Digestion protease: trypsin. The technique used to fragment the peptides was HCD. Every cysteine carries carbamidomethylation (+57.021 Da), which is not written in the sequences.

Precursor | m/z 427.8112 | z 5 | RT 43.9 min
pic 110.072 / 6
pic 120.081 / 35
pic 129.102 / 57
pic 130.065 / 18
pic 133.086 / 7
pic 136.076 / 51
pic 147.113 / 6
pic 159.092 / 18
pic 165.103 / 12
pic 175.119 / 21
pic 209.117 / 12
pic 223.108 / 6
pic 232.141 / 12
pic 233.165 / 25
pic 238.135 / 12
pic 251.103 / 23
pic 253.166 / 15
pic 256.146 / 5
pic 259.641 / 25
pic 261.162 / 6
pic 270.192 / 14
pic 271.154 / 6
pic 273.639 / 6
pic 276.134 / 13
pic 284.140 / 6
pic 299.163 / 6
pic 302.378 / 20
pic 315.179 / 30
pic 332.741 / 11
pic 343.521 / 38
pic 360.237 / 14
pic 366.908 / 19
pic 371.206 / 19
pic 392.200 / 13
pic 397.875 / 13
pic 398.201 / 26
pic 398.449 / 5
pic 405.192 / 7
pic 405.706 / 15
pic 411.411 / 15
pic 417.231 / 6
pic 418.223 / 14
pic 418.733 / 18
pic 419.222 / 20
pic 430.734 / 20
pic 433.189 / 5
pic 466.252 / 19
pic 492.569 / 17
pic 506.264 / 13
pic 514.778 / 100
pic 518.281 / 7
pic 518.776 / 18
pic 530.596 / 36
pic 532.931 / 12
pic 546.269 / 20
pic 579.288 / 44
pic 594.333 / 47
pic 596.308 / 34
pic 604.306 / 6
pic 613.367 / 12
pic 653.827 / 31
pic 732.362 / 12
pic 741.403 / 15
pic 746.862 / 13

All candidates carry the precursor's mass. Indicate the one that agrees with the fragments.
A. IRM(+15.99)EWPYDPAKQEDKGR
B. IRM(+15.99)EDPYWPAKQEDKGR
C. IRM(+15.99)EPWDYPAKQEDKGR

Answer: C, IRM(+15.99)EPWDYPAKQEDKGR.

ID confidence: 99%
Labelled peaks:
175.119,y1+
232.141,y2+
360.237,y3+
238.135,y4++
159.092,y4+++
604.306,y5+
732.362,y6+
430.734,y7++
466.252,y8++
514.778,y9++
343.521,y9+++
596.308,y10++
397.875,y10+++
653.827,y11++
746.862,y12++
530.596,y13+++
270.192,b2+
417.231,b3+
209.117,b3++
546.269,b4+
273.639,b4++
506.264,y9-NH3++
253.166,b2-NH3+
256.146,PW-CO internal
284.140,PW internal
433.189,RM(+15.99)E internal
136.076,Imm-Y